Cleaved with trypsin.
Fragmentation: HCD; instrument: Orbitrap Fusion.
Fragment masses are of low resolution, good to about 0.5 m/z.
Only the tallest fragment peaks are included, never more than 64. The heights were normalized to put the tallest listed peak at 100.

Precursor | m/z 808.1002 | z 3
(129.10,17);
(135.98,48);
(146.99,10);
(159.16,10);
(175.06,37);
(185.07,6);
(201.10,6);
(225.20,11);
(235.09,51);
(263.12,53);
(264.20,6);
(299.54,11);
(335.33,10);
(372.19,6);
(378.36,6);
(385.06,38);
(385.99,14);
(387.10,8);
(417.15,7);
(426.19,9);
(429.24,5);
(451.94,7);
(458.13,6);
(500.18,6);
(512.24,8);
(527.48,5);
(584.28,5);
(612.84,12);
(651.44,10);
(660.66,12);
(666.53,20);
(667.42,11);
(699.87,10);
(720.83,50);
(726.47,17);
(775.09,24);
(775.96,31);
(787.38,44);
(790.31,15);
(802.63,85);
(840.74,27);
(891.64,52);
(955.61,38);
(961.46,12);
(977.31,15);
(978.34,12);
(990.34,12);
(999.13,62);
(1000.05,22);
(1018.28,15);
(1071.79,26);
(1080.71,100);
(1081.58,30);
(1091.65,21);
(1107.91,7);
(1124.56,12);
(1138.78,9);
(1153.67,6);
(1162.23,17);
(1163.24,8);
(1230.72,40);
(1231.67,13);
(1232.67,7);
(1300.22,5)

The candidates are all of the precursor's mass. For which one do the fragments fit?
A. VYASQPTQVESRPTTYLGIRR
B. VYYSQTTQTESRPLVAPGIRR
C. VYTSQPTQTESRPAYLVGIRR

B, VYYSQTTQTESRPLVAPGIRR. Matching b and y ions: 9 for A, 18 for B and 7 for C.

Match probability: 0.99
Ion assignments:
135.98 immonium Y
175.06 y1
235.09 a2
263.12 b2
335.33 y6(2+)
385.06 y7(2+)
426.19 b3
527.48 y14(3+)
651.44 y6-H2O
666.53 y18(3+)
720.83 y19(3+)
726.47 y13(2+)
775.09 y20(3+)
790.31 y14(2+)
891.64 y16(2+)
955.61 y17(2+)
961.46 b17(2+)
990.34 b18(2+) or y18-H2O(2+)
999.13 y18(2+)
1071.79 y19-H2O(2+)
1080.71 y19(2+)
1124.56 b20(2+)
1162.23 y20(2+)